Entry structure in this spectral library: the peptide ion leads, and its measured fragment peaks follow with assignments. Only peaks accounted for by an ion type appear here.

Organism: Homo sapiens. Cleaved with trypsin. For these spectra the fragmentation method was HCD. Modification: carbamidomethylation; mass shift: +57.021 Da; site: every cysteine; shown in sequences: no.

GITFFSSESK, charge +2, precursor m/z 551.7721
120.081	260	Imm-F
129.102	138	y1-H2O
130.086	66	y1-NH3
143.118	977	a2
147.113	119	y1
171.113	373	b2
221.128	614	TF-CO internal
234.144	215	y2
249.123	206	TF internal
254.149	180	b3-H2O
272.160	193	b3
401.221	67	b4-H2O
450.218	191	y4
537.250	441	y5
542.772	109	prec-H2O²⁺
666.307	63	y6-H2O
684.315	999	y6
831.386	449	y7
932.433	653	y8
Reliability: very strong

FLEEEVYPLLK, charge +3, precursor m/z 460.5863
102.055	97	Imm-E
120.081	256	Imm-F
129.102	84	y1-H2O
130.086	60	y1-NH3
136.075	999	Imm-Y
147.112	93	y1
183.149	108	PL-CO internal
211.144	235	PL internal
233.164	109	a2
235.670	163	y4²⁺
241.081	68	EE-H2O internal
242.186	22	y2-H2O
243.133	68	LE internal
259.092	68	EE internal
260.196	187	y2
261.159	123	b2
317.201	36	y5²⁺
324.227	90	PLL internal
358.162	19	EEV internal
370.123	48	EEE-H2O internal
373.278	66	y3
374.206	40	YPL internal
388.137	89	EEE internal
390.202	60	b3
470.333	518	y4
519.244	73	b4
633.395	233	y5
648.281	69	b5
732.462	21	y6
Reliability: very strong

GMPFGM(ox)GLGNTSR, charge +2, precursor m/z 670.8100
120.081	76	Imm-F
161.075	54	a2
175.119	51	y1
189.069	30	b2
217.134	229	PF-CO internal
245.129	117	PF internal
302.151	58	PFG internal
534.264	168	y5
544.780	229	y11-CH4SO²⁺
567.772	53	y11-H2O²⁺
576.778	999	y11²⁺
647.344	52	y6
704.370	191	y7
844.432	161	y9-CH4SO
851.408	54	y8
908.428	272	y9
991.498	59	y10-CH4SO
1055.493	110	y10
1088.547	65	y11-CH4SO
1152.549	105	y11
Reliability: very strong

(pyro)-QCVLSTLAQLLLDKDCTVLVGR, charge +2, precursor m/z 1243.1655
232.140	212	y2
272.070	126	b2
343.144	106	a3
371.139	788	b3
484.222	999	b4
654.288	166	b6-H2O
767.372	491	b7-H2O
804.440	401	y7
1162.590	140	y10
1501.839	188	y13
1629.901	202	y14
Reliability: very strong